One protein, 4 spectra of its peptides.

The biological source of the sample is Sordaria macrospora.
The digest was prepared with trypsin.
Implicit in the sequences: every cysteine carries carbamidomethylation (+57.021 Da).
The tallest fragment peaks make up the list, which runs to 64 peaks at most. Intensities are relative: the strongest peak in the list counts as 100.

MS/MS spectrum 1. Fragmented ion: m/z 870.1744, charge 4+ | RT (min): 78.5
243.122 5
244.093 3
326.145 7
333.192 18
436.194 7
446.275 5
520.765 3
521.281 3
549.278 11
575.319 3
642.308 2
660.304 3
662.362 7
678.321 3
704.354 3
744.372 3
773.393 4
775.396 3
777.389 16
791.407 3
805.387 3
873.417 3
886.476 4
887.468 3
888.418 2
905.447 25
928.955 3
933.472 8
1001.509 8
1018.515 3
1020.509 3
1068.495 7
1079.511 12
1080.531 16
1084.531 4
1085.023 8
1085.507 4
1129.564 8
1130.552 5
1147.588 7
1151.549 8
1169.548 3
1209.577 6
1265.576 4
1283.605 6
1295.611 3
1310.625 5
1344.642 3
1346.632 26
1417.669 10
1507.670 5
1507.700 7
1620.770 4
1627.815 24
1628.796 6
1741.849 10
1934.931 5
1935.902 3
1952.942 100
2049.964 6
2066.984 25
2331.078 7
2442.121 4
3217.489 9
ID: EIPNSHILDQYTNPNNPLAHEFGTAEEIWK
Match probability: 99%
Other candidates: none found
Matched peaks: 244.093 int(DQ), 326.145 int(NPN), 333.192 y2, 436.194 int(PNSH), 446.275 y3, 549.278 int(PNSHI), 575.319 y4, 660.304 b6-H2O, 662.362 int(PNSHIL), 678.321 b6, 704.354 y5, 773.393 b7-H2O, 775.396 y6, 791.407 b7, 886.476 b8-H2O, 887.468 b8-NH3, 933.472 y8, 1001.509 b9-H2O, 1080.531 y9, 1084.531 y19^2+, 1129.564 b10-H2O, 1130.552 b10-NH3, 1147.588 b10, 1209.577 y10, 1310.625 b11, 1346.632 y11, 1417.669 y12, 1507.700 b13-H2O, 1627.815 y14, 1741.849 y15, 1934.931 y17-H2O, 1935.902 y17-NH3, 1952.942 y17, 2049.964 y18-NH3, 2066.984 y18, 2331.078 y20, 2442.121 y21-NH3, 3217.489 y28-H2O

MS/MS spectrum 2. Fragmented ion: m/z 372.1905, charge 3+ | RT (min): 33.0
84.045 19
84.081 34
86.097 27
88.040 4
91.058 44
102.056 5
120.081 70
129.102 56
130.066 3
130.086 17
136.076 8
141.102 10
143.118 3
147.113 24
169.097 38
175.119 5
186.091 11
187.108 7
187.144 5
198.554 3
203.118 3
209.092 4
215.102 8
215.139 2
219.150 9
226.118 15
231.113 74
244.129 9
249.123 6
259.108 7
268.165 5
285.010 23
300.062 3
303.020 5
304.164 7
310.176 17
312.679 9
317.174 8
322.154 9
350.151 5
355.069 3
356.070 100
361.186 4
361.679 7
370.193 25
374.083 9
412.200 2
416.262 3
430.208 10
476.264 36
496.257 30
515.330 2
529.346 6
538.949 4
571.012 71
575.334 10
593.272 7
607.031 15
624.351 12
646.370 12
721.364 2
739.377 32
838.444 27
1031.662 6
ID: EFVDKWYK
Match probability: 99%
Other candidates: none found
Matched peaks: 84.045 imm. E-H2O, 84.081 imm. K-NH3, 88.040 imm. D, 102.056 a1, 120.081 imm. F, 129.102 y1-H2O, 130.086 y1-NH3, 136.076 imm. Y, 147.113 y1, 249.123 a2, 259.108 b2-H2O, 304.164 y4-NH3^2+, 310.176 y2, 312.679 y4^2+, 361.186 y5-H2O^2+, 361.679 y5-NH3^2+, 370.193 y5^2+, 430.208 int(DKW), 496.257 y3, 593.272 int(DKWY), 624.351 y4, 721.364 y5-H2O, 739.377 y5, 838.444 y6

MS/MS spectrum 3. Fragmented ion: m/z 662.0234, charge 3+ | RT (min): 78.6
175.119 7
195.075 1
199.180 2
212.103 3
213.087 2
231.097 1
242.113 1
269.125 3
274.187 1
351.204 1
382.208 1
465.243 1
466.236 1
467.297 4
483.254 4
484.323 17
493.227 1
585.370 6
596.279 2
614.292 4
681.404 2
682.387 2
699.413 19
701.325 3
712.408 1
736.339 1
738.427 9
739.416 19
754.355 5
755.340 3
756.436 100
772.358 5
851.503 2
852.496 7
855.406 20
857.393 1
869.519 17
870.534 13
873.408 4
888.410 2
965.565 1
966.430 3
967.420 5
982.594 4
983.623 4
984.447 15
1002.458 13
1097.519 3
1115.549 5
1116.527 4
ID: NPGLTMSATELIGNTPLVR
Match probability: 98%
Other candidates: none found
Matched peaks: 175.119 y1, 195.075 b2-NH3, 212.103 b2, 213.087 int(TE-H2O), 231.097 int(TE), 269.125 b3, 274.187 y2, 382.208 b4, 465.243 b5-H2O, 466.236 b5-NH3, 467.297 y4-NH3, 483.254 b5, 484.323 y4, 585.370 y5, 596.279 b6-H2O, 614.292 b6, 681.404 y6-H2O, 682.387 y6-NH3, 699.413 y6, 701.325 b7, 738.427 y7-H2O, 739.416 y7-NH3, 754.355 b8-H2O, 755.340 b8-NH3, 756.436 y7, 772.358 b8, 851.503 y8-H2O, 852.496 y8-NH3, 855.406 b9-H2O, 869.519 y8, 873.408 b9, 965.565 y9-NH3, 982.594 y9, 984.447 b10-H2O, 1002.458 b10, 1097.519 b11-H2O, 1115.549 b11

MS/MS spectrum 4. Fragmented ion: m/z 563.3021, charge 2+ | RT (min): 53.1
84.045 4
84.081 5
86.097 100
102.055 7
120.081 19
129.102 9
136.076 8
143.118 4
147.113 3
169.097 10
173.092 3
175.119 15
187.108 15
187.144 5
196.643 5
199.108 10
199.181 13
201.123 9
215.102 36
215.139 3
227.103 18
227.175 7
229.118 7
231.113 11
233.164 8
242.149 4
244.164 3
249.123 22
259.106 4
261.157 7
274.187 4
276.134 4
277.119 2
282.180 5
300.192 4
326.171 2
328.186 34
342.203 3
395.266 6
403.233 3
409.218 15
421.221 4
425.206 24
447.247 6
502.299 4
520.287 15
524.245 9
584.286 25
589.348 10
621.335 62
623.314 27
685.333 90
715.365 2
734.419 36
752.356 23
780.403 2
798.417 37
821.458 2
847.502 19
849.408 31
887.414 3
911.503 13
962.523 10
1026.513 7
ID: VDLLTYM[+15.9949]VR
Match probability: 99%
Other candidates: none found
Matched peaks: 86.097 imm. L/I, 136.076 imm. Y, 175.119 y1, 187.108 a2, 187.144 int(LT-CO), 199.181 int(LL-CO), 201.123 int(DL-CO), 215.102 b2, 215.139 int(LT), 227.175 int(LL), 229.118 int(DL), 274.187 y2, 300.192 a3, 328.186 b3, 342.203 int(DLL), 421.221 y3, 447.247 y7-H2O^2+, 520.287 y4-CH4SO, 584.286 y4, 621.335 y5-CH4SO, 685.333 y5, 734.419 y6-CH4SO, 780.403 y6-H2O, 798.417 y6, 847.502 y7-CH4SO, 911.503 y7, 962.523 y8-CH4SO
Probably co-isolated: EFPEVDFSR, charge 2, m/z 563.26; its peaks: 277.119 b2, 409.218 y3, 524.245 y4, 623.314 y5, 752.356 y6, 849.408 y7

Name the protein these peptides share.
Cystathionine beta-synthase (SMACR_09602, A0A8S8ZJL7).

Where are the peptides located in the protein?
NPGLTMSATELIGNTPLVR (13-31), EIPNSHILDQYTNPNNPLAHEFGTAEEIWK (153-182), EFVDKWYK (259-266), VDLLTYMVR (516-524).

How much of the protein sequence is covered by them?
Covered residues: 66/527 (13%).